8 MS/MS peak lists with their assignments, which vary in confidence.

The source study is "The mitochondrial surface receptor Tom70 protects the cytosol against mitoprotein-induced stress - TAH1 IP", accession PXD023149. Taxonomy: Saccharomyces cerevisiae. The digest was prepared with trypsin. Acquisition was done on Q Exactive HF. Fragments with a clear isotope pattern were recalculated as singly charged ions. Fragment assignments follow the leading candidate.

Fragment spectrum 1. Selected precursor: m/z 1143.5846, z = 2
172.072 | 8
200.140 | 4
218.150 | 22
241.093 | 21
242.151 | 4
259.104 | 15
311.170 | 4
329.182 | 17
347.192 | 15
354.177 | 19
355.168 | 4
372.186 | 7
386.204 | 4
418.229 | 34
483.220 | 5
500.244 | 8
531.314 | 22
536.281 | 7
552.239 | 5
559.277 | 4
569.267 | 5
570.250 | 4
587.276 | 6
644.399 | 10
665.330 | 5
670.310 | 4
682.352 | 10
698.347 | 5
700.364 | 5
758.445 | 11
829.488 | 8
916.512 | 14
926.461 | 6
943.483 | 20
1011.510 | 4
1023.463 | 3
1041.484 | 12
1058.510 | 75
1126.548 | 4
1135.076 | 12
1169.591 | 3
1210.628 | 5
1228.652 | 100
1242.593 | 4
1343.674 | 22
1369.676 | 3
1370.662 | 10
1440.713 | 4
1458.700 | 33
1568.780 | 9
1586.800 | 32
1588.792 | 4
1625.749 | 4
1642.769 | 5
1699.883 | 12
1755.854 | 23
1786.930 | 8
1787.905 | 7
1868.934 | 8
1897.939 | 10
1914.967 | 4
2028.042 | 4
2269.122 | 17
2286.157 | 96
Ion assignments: y2 at 218.150, y3 at 347.192, y4 at 418.229, y5 at 531.314, y6 at 644.399, y7 at 758.445, y8 at 829.488, y9 at 916.512, y12 at 1228.652, y13 at 1343.674, y14 at 1458.700, y15 at 1586.800, y16 at 1699.883, y17 at 1786.930, y18 at 1914.967, y19 at 2028.042, b2 at 172.072, b3 at 259.104, b4 at 372.186, b5 at 500.244, b6 at 587.276, b7 at 700.364, b9 at 943.483, b10 at 1058.510, b12 at 1242.593, b13 at 1370.662, b16 at 1642.769, b17 at 1755.854, b18 at 1868.934, y2-H2O at 200.140, y3-H2O at 329.182, y12-H2O at 1210.628, y14-H2O at 1440.713, y15-H2O at 1568.780, y18-NH3 at 1897.939, b3-H2O at 241.093, b4-H2O at 354.177, b5-NH3 at 483.220, b6-H2O at 569.267, b6-NH3 at 570.250, b7-H2O at 682.352, b9-NH3 at 926.461, b10-NH3 at 1041.484, b16-NH3 at 1625.749, prec-NH3 2+ at 1135.076, prec at 2286.157, int. IQ at 242.151, int. GSIQ at 386.204
Best candidate: NGSIQSLKDDPSQSANLLAEAK 0.75

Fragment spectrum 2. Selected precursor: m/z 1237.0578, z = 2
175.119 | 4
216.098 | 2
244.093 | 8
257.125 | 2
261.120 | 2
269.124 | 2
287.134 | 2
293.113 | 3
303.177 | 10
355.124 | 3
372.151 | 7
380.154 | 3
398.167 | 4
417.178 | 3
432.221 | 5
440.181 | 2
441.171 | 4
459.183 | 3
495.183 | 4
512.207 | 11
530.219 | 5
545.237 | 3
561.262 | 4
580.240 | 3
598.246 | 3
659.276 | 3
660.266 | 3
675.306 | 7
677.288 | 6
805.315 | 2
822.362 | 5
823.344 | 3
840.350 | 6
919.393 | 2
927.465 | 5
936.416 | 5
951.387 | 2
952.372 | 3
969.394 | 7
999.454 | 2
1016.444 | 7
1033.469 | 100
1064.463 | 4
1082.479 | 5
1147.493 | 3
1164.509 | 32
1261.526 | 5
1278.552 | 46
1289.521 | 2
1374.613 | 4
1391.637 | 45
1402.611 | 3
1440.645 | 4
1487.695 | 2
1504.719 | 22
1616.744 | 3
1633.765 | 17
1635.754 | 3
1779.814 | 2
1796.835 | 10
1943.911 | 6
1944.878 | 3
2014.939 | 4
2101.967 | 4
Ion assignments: y1 at 175.119, y2 at 303.177, y3 at 432.221, y4 at 561.262, y5 at 675.306, y7 at 936.416, y8 at 1033.469, y9 at 1164.509, y10 at 1278.552, y11 at 1391.637, y12 at 1504.719, y13 at 1633.765, y14 at 1796.835, y15 at 1943.911, y16 at 2014.939, y17 at 2101.967, b2 at 244.093, b3 at 372.151, b4 at 459.183, b5 at 530.219, b6 at 677.288, b7 at 840.350, b8 at 969.394, b9 at 1082.479, b12 at 1440.645, y7-NH3 at 919.393, y8-NH3 at 1016.444, y9-NH3 at 1147.493, y10-NH3 at 1261.526, y11-NH3 at 1374.613, y12-NH3 at 1487.695, y13-NH3 at 1616.744, y14-NH3 at 1779.814, y16-NH3 2+ at 999.454, b3-NH3 at 355.124, b4-H2O at 441.171, b5-H2O at 512.207, b6-H2O at 659.276, b6-NH3 at 660.266, b8-H2O at 951.387, b8-NH3 at 952.372, b9-H2O at 1064.463, a2 at 216.098, int. QQ at 257.125, int. QSA-H2O at 269.124, int. QSA at 287.134, int. YE at 293.113, int. FYE at 440.181
Best candidate: DQQSAFYEILNMPNFNEEQR 0.75

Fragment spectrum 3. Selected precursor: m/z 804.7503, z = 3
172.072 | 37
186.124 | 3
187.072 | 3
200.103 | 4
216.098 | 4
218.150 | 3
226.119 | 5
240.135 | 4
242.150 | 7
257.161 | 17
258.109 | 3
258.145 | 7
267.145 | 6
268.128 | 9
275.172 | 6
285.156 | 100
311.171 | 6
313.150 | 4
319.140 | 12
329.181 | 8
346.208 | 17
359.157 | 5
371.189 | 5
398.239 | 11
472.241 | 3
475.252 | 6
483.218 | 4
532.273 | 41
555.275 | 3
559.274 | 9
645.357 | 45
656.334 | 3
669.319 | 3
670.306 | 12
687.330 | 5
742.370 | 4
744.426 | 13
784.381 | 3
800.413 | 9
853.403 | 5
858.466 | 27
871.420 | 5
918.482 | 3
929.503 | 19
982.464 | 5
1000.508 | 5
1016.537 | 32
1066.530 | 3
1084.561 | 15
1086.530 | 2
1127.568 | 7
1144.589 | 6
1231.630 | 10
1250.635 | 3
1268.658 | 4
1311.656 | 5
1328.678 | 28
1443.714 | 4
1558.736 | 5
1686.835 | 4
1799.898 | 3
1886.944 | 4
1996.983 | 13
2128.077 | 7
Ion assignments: y2 at 275.172, y3 at 346.208, y4 at 475.252, y5 at 532.273, y6 at 645.357, y7 at 744.426, y8 at 858.466, y9 at 929.503, y10 at 1016.537, y11 at 1144.589, y12 at 1231.630, y13 at 1328.678, y14 at 1443.714, y15 at 1558.736, y16 at 1686.835, y17 at 1799.898, y18 at 1886.944, y20 at 2128.077, b2 at 172.072, b3 at 285.156, b4 at 398.239, b10 at 1084.561, b12 at 1268.658, b14 2+ at 742.370, y2-NH3 at 258.145, y3-NH3 at 329.181, y11-NH3 at 1127.568, y13-NH3 at 1311.656, y13-NH3 2+ at 656.334, y19-H2O at 1996.983, b3-H2O at 267.145, b3-NH3 at 268.128, b12-H2O at 1250.635, a3 at 257.161, int. GE at 187.072, int. AQ at 200.103, int. QS at 216.098, int. IQ at 242.150, int. GEA at 258.109, int. PSQ at 313.150, int. KDD at 359.157, int. LKDD at 472.241
Best candidate: NGLIQSLKDDPSQSANVLGEAQK 0.75

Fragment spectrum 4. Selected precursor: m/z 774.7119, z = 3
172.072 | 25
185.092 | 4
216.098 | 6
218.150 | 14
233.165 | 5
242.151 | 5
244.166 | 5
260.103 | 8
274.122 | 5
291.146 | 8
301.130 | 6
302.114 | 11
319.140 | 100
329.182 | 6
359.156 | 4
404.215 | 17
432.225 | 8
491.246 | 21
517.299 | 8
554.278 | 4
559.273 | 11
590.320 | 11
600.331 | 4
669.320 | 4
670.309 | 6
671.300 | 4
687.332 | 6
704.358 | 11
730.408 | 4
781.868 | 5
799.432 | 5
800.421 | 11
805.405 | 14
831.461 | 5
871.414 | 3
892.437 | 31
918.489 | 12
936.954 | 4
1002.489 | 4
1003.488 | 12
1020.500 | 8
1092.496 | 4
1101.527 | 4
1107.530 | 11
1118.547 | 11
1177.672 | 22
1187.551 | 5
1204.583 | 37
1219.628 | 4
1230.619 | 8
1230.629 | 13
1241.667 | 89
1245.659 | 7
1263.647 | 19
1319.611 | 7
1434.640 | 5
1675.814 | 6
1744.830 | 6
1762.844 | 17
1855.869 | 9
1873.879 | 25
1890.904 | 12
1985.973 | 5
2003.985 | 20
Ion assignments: y2 at 218.150, y4 at 404.215, y5 at 491.246, y6 at 590.320, y7 at 704.358, y8 at 805.405, y9 at 892.437, y10 at 1020.500, y11 at 1107.530, y12 at 1204.583, y13 at 1319.611, y14 at 1434.640, y15 2+ at 781.868, y16 at 1675.814, y17 at 1762.844, y18 at 1890.904, y19 at 2003.985, y19 2+ at 1002.489, b2 at 172.072, b3 at 319.140, b4 at 432.225, b10 at 1118.547, y3-H2O at 329.182, y7-NH3 at 687.332, y12-NH3 at 1187.551, y17-H2O at 1744.830, y18-NH3 at 1873.879, y18-H2O 2+ at 936.954, y19-H2O at 1985.973, b3-H2O at 301.130, b3-NH3 at 302.114, b10-NH3 at 1101.527, a3 at 291.146, int. PS at 185.092, int. QS at 216.098, int. IQ at 242.151, int. KDD at 359.156
Best candidate: NGFIQSLKDDPSQSTNVSGEAK 0.75

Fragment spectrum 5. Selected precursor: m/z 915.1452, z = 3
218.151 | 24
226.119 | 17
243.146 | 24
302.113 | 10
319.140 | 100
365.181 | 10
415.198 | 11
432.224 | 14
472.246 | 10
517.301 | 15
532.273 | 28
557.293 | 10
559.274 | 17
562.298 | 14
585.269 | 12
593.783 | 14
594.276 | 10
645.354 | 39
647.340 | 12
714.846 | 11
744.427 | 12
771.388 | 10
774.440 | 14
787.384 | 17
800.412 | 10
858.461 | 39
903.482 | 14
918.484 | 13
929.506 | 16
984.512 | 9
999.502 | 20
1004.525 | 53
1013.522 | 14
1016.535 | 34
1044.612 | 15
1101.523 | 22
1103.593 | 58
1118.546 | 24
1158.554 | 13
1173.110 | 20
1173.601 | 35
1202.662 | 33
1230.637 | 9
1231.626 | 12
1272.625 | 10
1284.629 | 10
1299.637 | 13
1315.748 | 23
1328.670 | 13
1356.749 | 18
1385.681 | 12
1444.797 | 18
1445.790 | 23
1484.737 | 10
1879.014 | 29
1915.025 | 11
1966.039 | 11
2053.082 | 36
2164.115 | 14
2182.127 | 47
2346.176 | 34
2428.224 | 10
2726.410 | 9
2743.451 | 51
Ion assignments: y2 at 218.151, y5 at 517.301, y7 at 774.440, y8 at 903.482, y9 at 1004.525, y10 at 1103.593, y11 at 1202.662, y12 at 1315.748, y13 at 1444.797, y17 at 1879.014, y18 at 1966.039, y19 at 2053.082, y20 at 2182.127, y21 2+ at 1173.110, b4 at 562.298, b10 2+ at 593.783, b11 at 1299.637, b12 2+ at 714.846, b13 2+ at 771.388, y20-H2O at 2164.115, b10-NH3 2+ at 585.269, a2 at 243.146, y13 isotope at 1445.790
Best candidate: (+43.01)-INKYESSPSHIELVVTEKEEAVAK 0.75 or INK(+43.01)YESSPSHIELVVTEKEEAVAK 0.10
The doubt is over which residue is modified.

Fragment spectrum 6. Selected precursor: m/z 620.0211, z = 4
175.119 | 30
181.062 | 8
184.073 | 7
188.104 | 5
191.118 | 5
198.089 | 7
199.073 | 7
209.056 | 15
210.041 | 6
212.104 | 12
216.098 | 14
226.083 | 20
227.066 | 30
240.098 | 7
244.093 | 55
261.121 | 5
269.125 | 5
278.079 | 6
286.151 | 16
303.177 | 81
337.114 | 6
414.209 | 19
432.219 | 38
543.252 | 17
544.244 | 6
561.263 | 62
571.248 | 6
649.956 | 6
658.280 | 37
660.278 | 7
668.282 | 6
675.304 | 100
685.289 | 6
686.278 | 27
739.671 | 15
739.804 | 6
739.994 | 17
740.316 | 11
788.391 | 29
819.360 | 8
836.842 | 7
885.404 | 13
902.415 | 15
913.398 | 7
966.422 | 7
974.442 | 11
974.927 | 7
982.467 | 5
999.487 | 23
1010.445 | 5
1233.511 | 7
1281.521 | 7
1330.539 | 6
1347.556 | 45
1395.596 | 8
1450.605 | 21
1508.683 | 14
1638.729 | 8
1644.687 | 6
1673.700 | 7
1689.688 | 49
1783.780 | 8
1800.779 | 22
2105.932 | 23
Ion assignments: nothing assigned
Best candidate: no reliable match

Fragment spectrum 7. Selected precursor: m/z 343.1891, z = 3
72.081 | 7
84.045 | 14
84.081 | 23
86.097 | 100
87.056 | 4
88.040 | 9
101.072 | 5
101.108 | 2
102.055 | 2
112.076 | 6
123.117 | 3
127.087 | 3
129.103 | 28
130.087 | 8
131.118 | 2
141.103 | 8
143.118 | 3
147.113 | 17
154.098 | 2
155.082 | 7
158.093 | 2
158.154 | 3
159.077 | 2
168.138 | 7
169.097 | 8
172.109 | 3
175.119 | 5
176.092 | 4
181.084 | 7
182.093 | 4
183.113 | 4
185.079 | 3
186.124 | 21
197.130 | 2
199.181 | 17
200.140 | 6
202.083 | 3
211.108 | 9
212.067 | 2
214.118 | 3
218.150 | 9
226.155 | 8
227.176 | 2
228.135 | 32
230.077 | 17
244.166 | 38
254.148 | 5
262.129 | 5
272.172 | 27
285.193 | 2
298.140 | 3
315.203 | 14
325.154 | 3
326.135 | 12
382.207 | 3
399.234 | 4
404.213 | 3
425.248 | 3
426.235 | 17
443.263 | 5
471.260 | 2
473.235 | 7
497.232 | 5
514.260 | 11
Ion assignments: y1 at 147.113, y2 at 244.166, y3 at 315.203, y4 at 443.263, b1 at 172.109, b2 at 285.193, b3 at 399.234, b4 at 514.260, y1-H2O at 129.103, y1-NH3 at 130.087, y2-H2O at 226.155, y4-H2O at 425.248, y4-NH3 at 426.235, b3-NH3 at 382.207, b4-NH3 at 497.232, immonium Q-NH3 at 84.045, immonium K-NH3 at 84.081, immonium L/I at 86.097, immonium N at 87.056, immonium D at 88.040, immonium Q at 101.072, immonium K at 101.108
Best candidate: (+43.01)-KLNDAQAPK 0.85

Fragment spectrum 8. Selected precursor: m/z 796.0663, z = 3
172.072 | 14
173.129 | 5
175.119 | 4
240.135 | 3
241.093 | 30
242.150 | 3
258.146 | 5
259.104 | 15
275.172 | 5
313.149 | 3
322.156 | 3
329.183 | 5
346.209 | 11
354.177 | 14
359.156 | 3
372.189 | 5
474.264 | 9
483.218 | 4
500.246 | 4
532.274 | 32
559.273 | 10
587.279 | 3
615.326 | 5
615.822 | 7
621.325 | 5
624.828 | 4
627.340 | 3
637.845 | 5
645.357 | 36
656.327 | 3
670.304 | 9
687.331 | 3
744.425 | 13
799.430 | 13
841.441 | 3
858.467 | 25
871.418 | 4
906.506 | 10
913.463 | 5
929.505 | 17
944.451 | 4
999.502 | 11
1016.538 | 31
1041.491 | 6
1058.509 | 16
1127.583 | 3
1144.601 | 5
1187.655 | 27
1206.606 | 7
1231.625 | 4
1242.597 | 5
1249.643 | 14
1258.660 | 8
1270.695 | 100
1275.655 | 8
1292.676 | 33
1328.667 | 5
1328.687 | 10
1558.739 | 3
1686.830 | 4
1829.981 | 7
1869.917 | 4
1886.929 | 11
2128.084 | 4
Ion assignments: y2 at 275.172, y3 at 346.209, y5 at 532.274, y6 at 645.357, y7 at 744.425, y8 at 858.467, y9 at 929.505, y10 at 1016.538, y11 at 1144.601, y12 at 1231.625, y13 at 1328.687, y15 at 1558.739, y16 at 1686.830, y20 at 2128.084, b2 at 172.072, b3 at 259.104, b4 at 372.189, b5 at 500.246, b6 at 587.279, b10 at 1058.509, b12 at 1242.597, b17 2+ at 871.418, y2-NH3 at 258.146, y3-NH3 at 329.183, y6-H2O at 627.340, y8-NH3 at 841.441, y13-NH3 2+ at 656.327, y18-NH3 at 1869.917, b3-H2O at 241.093, b4-H2O at 354.177, b5-NH3 at 483.218, b10-NH3 at 1041.491, int. IQ at 242.150, int. PSQ at 313.149, int. KDD at 359.156
Best candidate: NGSIQSLKDDPSQSANVLGEAQK 0.75